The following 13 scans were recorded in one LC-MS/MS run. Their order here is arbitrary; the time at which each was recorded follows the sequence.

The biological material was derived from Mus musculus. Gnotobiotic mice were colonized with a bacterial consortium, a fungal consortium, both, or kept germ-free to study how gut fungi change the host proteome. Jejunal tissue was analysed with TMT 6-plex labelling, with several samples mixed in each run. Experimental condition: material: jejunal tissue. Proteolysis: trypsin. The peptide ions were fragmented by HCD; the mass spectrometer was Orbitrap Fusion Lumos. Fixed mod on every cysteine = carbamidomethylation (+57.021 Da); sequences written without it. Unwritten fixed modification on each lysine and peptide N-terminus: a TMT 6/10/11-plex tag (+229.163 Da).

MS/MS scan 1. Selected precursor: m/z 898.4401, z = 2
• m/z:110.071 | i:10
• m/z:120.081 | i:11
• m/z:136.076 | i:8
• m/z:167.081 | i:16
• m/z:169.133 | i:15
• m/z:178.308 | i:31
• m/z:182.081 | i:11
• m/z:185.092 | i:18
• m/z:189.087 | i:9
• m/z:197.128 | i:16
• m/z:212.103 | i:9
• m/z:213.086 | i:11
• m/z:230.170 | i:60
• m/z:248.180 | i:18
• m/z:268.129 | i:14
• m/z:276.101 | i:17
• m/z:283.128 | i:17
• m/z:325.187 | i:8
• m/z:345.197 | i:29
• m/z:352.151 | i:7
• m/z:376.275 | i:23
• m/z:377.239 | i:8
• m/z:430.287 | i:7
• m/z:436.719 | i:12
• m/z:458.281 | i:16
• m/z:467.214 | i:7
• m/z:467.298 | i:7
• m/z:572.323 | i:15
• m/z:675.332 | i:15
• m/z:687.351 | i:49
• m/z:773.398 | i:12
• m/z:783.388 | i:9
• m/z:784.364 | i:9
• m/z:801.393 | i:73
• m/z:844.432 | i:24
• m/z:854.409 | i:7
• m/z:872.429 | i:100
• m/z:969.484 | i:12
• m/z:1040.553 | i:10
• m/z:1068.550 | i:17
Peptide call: DINDNAPVFNPSTY
Assignment confidence: very high
Assigned peaks: {"y(1)": 182.081, "y(2)": 283.128, "y(4)": 467.214, "b(1)": 345.197, "b(2)": 458.281, "b(3)": 572.323, "b(4)": 687.351, "b(5)": 801.393, "b(6)": 872.429, "b(7)": 969.484, "b(8)": 1068.550, "y(3)-H2O": 352.151, "b(5)-H2O": 783.388, "b(5)-NH3": 784.364, "a(2)": 430.287, "a(5)": 773.398, "a(6)": 844.432, "a(8)": 1040.553, "int(PS-H2O)": 167.081, "int(PV-CO)": 169.133, "int(PS)": 185.092, "int(ST)": 189.087, "int(PV)": 197.128, "int(NP)": 212.103, "immonium F": 120.081, "immonium Y": 136.076, "intact tag": 230.170}
Eluted at 104.4 min

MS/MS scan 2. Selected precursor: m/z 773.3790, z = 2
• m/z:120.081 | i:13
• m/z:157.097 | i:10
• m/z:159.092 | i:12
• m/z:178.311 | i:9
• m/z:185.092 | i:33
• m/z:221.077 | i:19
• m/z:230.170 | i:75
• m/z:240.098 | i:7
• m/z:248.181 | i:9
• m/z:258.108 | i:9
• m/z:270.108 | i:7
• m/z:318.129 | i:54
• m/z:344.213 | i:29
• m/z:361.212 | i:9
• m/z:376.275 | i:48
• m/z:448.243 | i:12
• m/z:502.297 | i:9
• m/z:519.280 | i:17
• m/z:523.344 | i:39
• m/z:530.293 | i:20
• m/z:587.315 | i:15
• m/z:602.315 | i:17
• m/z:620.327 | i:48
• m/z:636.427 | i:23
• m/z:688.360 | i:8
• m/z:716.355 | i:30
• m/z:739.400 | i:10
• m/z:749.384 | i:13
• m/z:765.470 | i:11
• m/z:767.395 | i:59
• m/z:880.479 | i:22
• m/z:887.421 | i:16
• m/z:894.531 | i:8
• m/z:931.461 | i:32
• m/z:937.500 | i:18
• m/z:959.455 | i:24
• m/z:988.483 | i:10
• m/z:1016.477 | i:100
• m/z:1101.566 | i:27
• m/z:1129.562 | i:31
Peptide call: NWGEGWGLVPSD
Assignment confidence: very high
Assigned peaks: {"y(2)": 221.077, "y(3)": 318.129, "b(1)": 344.213, "b(2)": 530.293, "b(3)": 587.315, "b(4)": 716.355, "b(6)": 959.455, "b(7)": 1016.477, "b(8)": 1129.562, "a(2)": 502.297, "a(4)": 688.360, "a(6)": 931.461, "a(7)": 988.483, "a(8)": 1101.566, "immonium W": 159.092, "intact tag": 230.170}
Eluted at 122.6 min

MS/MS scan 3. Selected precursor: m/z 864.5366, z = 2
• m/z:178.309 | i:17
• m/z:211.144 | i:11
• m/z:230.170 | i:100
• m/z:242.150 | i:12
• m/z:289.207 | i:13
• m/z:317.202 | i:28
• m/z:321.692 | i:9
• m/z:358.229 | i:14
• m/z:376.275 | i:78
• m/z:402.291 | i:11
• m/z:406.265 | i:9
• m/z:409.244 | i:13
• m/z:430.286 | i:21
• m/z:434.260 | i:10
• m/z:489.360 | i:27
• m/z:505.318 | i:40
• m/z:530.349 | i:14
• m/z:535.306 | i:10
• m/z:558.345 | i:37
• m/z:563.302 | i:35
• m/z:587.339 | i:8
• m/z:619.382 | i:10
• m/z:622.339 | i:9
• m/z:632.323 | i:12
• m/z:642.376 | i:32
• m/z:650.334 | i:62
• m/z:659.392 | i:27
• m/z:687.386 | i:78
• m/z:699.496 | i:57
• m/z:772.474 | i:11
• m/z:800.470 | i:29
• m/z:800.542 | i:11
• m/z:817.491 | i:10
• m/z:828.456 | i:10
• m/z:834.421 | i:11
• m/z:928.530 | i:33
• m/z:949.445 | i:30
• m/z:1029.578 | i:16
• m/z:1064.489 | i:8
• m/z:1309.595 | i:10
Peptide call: SLQEIQTPIIK
Assignment confidence: very high
Assigned peaks: {"y(1)": 376.275, "y(2)": 489.360, "y(4)": 699.496, "y(5)": 800.542, "b(1)": 317.202, "b(2)": 430.286, "b(3)": 558.345, "b(4)": 687.386, "b(5)": 800.470, "b(6)": 928.530, "b(7)": 1029.578, "a(1)": 289.207, "a(2)": 402.291, "a(3)": 530.349, "a(4)": 659.392, "a(5)": 772.474, "int(PI)": 211.144, "int(LQ)": 242.150, "intact tag": 230.170}
Eluted at 91.8 min

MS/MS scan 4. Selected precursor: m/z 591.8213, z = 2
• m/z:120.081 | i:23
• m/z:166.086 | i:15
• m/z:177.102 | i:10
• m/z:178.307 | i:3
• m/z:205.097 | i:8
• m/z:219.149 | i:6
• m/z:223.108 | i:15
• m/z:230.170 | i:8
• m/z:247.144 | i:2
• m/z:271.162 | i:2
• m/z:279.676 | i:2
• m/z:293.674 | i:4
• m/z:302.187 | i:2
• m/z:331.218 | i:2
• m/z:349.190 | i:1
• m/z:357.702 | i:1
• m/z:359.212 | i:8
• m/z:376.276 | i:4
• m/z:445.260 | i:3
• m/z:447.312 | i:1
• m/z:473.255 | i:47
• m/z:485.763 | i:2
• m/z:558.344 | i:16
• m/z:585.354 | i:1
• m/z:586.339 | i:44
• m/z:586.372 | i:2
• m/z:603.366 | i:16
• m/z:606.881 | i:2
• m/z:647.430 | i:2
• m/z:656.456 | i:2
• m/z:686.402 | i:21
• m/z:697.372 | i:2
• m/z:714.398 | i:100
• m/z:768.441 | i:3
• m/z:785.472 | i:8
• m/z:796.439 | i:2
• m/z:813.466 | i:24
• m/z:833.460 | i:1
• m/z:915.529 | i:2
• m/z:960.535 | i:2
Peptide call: ENLQVFGF
Assignment confidence: very high
Assigned peaks: {"y(1)": 166.086, "y(2)": 223.108, "b(1)": 359.212, "b(2)": 473.255, "b(3)": 586.339, "b(4)": 714.398, "b(5)": 813.466, "b(6)": 960.535, "y(2)-H2O": 205.097, "b(4)-NH3": 697.372, "b(5)-NH3": 796.439, "a(1)": 331.218, "a(2)": 445.260, "a(3)": 558.344, "a(4)": 686.402, "a(5)": 785.472, "int(VF-CO)": 219.149, "int(VF)": 247.144, "immonium F": 120.081, "intact tag": 230.170}
Eluted at 122.2 min

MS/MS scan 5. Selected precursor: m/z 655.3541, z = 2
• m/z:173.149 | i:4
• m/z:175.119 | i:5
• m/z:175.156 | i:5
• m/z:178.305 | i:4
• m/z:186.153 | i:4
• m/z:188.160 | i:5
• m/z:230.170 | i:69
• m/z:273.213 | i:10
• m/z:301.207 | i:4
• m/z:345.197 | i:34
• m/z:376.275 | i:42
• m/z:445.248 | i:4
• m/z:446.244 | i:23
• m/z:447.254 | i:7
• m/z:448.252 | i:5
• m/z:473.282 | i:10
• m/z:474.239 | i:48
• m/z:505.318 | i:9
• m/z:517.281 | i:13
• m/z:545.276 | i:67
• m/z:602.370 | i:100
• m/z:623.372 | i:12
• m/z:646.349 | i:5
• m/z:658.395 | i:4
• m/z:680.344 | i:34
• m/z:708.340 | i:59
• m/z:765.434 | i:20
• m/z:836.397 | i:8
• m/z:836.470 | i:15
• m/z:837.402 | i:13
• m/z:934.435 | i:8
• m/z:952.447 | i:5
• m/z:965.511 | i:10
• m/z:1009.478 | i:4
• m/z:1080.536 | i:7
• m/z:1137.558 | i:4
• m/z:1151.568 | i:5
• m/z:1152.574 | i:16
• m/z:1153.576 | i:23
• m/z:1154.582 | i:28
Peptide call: DEAYPEK
Assignment confidence: very high
Assigned peaks: {"y(1)": 376.275, "y(2)": 505.318, "y(3)": 602.370, "y(4)": 765.434, "y(5)": 836.470, "y(6)": 965.511, "b(1)": 345.197, "b(2)": 474.239, "b(3)": 545.276, "b(4)": 708.340, "b(6)": 934.435, "a(2)": 446.244, "a(3)": 517.281, "a(4)": 680.344, "parent-H2O++": 646.349, "intact tag": 230.170}
Eluted at 40.0 min

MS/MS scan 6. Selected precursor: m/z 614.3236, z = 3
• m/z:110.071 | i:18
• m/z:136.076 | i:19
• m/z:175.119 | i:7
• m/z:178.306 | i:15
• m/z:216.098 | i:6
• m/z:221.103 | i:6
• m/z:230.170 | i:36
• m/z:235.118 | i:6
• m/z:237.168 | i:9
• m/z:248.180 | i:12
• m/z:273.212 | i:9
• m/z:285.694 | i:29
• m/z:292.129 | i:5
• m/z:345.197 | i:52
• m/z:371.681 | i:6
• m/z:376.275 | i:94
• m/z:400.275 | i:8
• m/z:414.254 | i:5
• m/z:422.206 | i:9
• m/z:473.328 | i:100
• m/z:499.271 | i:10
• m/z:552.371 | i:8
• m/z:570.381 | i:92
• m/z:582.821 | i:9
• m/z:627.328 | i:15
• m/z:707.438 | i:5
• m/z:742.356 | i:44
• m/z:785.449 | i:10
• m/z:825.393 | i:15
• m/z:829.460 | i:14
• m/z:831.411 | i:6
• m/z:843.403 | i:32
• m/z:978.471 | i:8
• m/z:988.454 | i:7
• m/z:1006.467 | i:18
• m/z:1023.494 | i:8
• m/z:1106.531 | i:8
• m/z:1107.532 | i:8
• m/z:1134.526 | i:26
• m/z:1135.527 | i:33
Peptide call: DPGQDTYQHPPK
Assignment confidence: very high
Assigned peaks: {"y(1)": 376.275, "y(2)": 473.328, "y(2)++": 237.168, "y(3)": 570.381, "y(3)++": 285.694, "y(4)": 707.438, "b(1)": 345.197, "b(3)": 499.271, "b(4)": 627.328, "b(5)": 742.356, "b(6)": 843.403, "b(7)": 1006.467, "b(8)": 1134.526, "y(3)-H2O": 552.371, "b(6)-H2O": 825.393, "b(7)-H2O": 988.454, "a(2)": 414.254, "a(7)": 978.471, "a(8)": 1106.531, "int(HP)": 235.118, "int(YQ)": 292.129, "immonium H": 110.071, "immonium Y": 136.076, "intact tag": 230.170, "a(8) isotope": 1107.532, "b(8) isotope": 1135.527}
Eluted at 33.5 min

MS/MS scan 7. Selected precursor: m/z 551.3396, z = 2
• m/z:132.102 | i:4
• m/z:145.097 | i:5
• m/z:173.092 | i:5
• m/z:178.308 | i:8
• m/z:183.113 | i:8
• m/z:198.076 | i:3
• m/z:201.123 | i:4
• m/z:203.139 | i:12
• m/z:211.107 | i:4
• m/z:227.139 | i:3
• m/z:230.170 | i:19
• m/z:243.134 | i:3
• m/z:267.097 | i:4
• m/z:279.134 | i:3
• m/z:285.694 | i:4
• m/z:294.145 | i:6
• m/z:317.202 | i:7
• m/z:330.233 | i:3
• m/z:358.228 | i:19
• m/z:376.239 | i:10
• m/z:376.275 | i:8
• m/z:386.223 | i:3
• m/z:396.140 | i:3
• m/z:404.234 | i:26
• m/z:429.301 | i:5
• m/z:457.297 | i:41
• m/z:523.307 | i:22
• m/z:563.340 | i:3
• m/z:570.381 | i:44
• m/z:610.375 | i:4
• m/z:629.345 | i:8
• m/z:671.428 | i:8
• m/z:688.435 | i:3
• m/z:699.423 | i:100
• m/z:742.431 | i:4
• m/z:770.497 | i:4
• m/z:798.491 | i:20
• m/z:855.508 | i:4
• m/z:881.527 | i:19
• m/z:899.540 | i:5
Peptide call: QVLEVTAL
Assignment confidence: very high
Assigned peaks: {"y(1)": 132.102, "y(2)": 203.139, "b(1)": 358.228, "b(2)": 457.297, "b(3)": 570.381, "b(4)": 699.423, "b(5)": 798.491, "b(6)": 899.540, "b(6)-H2O": 881.527, "a(1)": 330.233, "a(2)": 429.301, "a(4)": 671.428, "a(5)": 770.497, "int(TA-CO)": 145.097, "int(TA)": 173.092, "int(VT-H2O)": 183.113, "int(VT)": 201.123, "int(LE)": 243.134, "intact tag": 230.170}
Eluted at 106.9 min

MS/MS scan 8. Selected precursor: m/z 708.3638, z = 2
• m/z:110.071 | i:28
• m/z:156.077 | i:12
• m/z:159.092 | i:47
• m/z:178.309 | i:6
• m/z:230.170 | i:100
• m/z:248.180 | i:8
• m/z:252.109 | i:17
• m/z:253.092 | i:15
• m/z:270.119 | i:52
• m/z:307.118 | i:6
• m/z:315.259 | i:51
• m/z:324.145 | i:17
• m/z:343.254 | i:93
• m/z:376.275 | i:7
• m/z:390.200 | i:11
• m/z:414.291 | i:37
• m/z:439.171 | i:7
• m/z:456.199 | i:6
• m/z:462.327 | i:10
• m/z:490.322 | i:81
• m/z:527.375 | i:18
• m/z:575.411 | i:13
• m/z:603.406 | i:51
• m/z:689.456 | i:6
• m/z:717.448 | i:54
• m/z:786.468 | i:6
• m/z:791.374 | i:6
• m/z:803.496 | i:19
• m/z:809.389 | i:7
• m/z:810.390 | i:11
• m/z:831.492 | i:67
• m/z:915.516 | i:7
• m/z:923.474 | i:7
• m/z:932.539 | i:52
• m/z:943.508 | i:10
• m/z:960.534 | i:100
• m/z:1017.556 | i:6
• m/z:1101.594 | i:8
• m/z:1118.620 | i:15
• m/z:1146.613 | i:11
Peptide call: IFINNEWHN
Assignment confidence: very high
Assigned peaks: {"y(2)": 270.119, "y(3)": 456.199, "b(1)": 343.254, "b(2)": 490.322, "b(3)": 603.406, "b(4)": 717.448, "b(5)": 831.492, "b(6)": 960.534, "b(7)": 1146.613, "y(2)-H2O": 252.109, "y(2)-NH3": 253.092, "y(3)-NH3": 439.171, "b(6)-NH3": 943.508, "a(1)": 315.259, "a(2)": 462.327, "a(3)": 575.411, "a(4)": 689.456, "a(5)": 803.496, "a(6)": 932.539, "a(7)": 1118.620, "int(WH)": 324.145, "immonium H": 110.071, "immonium W": 159.092, "intact tag": 230.170}
Eluted at 87.9 min

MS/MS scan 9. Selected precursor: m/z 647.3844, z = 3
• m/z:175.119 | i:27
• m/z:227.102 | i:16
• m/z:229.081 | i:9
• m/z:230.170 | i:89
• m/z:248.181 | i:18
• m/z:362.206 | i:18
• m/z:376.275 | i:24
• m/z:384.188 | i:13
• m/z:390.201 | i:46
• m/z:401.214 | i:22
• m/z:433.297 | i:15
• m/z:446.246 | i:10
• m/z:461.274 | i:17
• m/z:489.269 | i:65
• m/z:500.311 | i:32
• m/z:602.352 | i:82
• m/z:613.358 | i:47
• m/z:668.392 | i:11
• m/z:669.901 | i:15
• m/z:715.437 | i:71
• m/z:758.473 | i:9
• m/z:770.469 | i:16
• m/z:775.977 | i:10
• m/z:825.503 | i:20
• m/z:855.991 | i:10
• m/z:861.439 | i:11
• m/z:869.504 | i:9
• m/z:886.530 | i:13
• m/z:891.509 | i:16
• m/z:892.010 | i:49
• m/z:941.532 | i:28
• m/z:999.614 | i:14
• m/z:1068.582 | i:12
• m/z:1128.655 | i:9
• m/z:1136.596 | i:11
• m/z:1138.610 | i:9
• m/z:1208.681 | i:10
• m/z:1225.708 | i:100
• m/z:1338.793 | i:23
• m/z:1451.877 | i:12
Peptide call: CVILPEIQKPER
Assignment confidence: very high
Assigned peaks: {"y(1)": 175.119, "y(3)": 401.214, "y(4)": 758.473, "y(5)": 886.530, "y(6)": 999.614, "y(6)++": 500.311, "y(7)": 1128.655, "y(8)": 1225.708, "y(8)++": 613.358, "y(9)": 1338.793, "y(9)++": 669.901, "y(10)": 1451.877, "y(11)++": 775.977, "b(1)": 390.201, "b(2)": 489.269, "b(3)": 602.352, "b(4)": 715.437, "b(6)": 941.532, "b(9)++": 770.469, "y(3)-NH3": 384.188, "y(5)-NH3": 869.504, "y(8)-NH3": 1208.681, "a(1)": 362.206, "a(2)": 461.274, "int(PE)": 227.102, "int(PEIQK)": 825.503, "intact tag": 230.170}
Eluted at 80.1 min

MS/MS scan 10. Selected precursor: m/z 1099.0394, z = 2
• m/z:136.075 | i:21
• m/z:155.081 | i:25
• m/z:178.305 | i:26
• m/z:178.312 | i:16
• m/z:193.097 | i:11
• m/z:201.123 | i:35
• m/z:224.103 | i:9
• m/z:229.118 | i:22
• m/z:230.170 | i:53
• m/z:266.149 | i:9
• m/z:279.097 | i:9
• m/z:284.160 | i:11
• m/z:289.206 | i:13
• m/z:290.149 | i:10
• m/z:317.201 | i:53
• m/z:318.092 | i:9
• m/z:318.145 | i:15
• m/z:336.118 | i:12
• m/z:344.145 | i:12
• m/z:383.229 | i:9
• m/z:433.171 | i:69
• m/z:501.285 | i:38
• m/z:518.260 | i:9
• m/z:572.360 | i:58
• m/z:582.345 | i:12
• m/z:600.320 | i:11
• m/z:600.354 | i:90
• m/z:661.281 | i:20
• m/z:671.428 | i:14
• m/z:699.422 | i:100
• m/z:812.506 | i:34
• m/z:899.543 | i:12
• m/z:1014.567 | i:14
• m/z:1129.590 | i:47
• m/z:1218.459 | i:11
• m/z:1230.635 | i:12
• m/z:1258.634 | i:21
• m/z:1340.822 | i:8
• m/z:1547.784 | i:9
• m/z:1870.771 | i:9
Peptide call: SPSVVISDDEPGYDLDLF
Assignment confidence: very high
Assigned peaks: {"b(1)": 317.201, "b(3)": 501.285, "b(4)": 600.354, "b(5)": 699.422, "b(6)": 812.506, "b(7)": 899.543, "b(8)": 1014.567, "b(9)": 1129.590, "b(10)": 1258.634, "b(4)-H2O": 582.345, "a(1)": 289.206, "a(4)": 572.360, "a(5)": 671.428, "a(10)": 1230.635, "int(PG)": 155.081, "int(IS)": 201.123, "int(DL)": 229.118, "int(PSV-H2O)": 266.149, "int(YD)": 279.097, "int(PSV)": 284.160, "int(SDD)": 318.092, "int(PGY)": 318.145, "int(GYD)": 336.118, "int(DLD)": 344.145, "int(PSVV)": 383.229, "int(PGYD)": 433.171, "int(PGYDLD)": 661.281, "immonium Y": 136.075, "intact tag": 230.170}
Eluted at 128.4 min

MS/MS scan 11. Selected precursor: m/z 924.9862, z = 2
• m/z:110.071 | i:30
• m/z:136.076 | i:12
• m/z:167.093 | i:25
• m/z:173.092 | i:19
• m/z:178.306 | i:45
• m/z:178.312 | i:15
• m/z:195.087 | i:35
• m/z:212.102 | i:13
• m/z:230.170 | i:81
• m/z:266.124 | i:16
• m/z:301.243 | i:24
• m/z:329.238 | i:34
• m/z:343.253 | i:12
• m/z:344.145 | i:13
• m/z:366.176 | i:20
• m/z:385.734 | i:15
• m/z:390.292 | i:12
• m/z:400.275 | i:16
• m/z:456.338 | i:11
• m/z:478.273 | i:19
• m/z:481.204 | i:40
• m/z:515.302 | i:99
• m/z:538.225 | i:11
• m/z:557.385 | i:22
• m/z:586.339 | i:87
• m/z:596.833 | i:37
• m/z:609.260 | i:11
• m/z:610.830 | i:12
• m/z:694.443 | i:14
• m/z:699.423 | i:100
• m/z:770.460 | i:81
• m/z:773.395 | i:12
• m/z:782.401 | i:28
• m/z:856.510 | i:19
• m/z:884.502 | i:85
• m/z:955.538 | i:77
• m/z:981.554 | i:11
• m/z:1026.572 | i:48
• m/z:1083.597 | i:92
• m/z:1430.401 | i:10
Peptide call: VADALANAAGHLDDLPG
Assignment confidence: very high
Assigned peaks: {"y(2)": 173.092, "b(1)": 329.238, "b(2)": 400.275, "b(3)": 515.302, "b(4)": 586.339, "b(5)": 699.423, "b(6)": 770.460, "b(7)": 884.502, "b(8)": 955.538, "b(9)": 1026.572, "b(10)": 1083.597, "b(11)++": 610.830, "b(14)++": 782.401, "b(14)-H2O++": 773.395, "a(1)": 301.243, "a(7)": 856.510, "int(GH-CO)": 167.093, "int(GH)": 195.087, "int(AGH)": 266.124, "int(LDD)": 344.145, "int(HLD)": 366.176, "int(HLDD)": 481.204, "immonium H": 110.071, "intact tag": 230.170}
Eluted at 110.5 min

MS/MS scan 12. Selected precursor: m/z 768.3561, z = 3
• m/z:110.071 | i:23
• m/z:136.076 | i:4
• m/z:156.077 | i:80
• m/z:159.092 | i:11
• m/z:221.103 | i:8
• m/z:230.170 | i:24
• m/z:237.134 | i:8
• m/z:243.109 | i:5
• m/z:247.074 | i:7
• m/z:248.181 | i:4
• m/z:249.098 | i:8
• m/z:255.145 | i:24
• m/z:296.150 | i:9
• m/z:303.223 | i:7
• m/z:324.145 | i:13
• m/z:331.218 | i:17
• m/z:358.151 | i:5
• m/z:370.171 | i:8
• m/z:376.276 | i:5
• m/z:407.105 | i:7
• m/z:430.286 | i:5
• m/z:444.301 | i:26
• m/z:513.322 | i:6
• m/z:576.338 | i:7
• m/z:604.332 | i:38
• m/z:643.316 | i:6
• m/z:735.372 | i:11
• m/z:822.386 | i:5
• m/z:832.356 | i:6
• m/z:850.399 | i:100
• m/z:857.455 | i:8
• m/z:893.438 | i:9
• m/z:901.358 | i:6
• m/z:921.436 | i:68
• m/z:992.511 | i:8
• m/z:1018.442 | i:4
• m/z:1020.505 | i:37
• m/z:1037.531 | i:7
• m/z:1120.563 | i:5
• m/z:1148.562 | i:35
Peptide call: TLCMDAVQHWGNQYDVH
Assignment confidence: very high
Assigned peaks: {"y(1)": 156.077, "y(2)": 255.145, "y(3)": 370.171, "y(7)": 832.356, "y(8)": 1018.442, "b(1)": 331.218, "b(2)": 444.301, "b(3)": 604.332, "b(4)": 735.372, "b(5)": 850.399, "b(6)": 921.436, "b(7)": 1020.505, "b(8)": 1148.562, "b(9)++": 643.316, "y(2)-H2O": 237.134, "a(1)": 303.223, "a(3)": 576.338, "a(6)": 893.438, "a(7)": 992.511, "a(8)": 1120.563, "int(NQ)": 243.109, "int(MD)": 247.074, "int(HW-CO)": 296.150, "int(HW)": 324.145, "int(WGN)": 358.151, "int(CMD)": 407.105, "immonium H": 110.071, "immonium Y": 136.076, "immonium W": 159.092, "intact tag": 230.170}
Eluted at 84.4 min

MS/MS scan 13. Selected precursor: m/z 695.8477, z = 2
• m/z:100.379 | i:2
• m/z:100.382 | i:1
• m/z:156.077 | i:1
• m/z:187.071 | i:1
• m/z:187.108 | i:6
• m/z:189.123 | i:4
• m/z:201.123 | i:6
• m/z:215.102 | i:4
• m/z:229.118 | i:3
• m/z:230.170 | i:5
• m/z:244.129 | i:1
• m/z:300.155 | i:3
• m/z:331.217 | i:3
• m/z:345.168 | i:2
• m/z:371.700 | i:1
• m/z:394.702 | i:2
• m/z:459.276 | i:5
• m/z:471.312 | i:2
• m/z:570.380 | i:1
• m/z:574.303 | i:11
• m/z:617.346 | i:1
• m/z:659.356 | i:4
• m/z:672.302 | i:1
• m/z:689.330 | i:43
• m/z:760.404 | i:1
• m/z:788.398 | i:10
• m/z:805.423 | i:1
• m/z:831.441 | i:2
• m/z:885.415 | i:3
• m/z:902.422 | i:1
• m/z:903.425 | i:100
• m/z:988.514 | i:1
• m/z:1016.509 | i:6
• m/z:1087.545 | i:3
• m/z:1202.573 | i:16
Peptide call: TQDDVDIADVA
Assignment confidence: very high
Assigned peaks: {"y(2)": 189.123, "b(1)": 331.217, "b(2)": 459.276, "b(3)": 574.303, "b(4)": 689.330, "b(5)": 788.398, "b(6)": 903.425, "b(7)": 1016.509, "b(8)": 1087.545, "b(9)": 1202.573, "b(4)-NH3": 672.302, "b(6)-H2O": 885.415, "a(5)": 760.404, "a(7)": 988.514, "int(AD)": 187.071, "int(DV-CO)": 187.108, "int(DI-CO)": 201.123, "int(DV)": 215.102, "int(DI)": 229.118, "int(DIA)": 300.155, "intact tag": 230.170}
Eluted at 85.3 min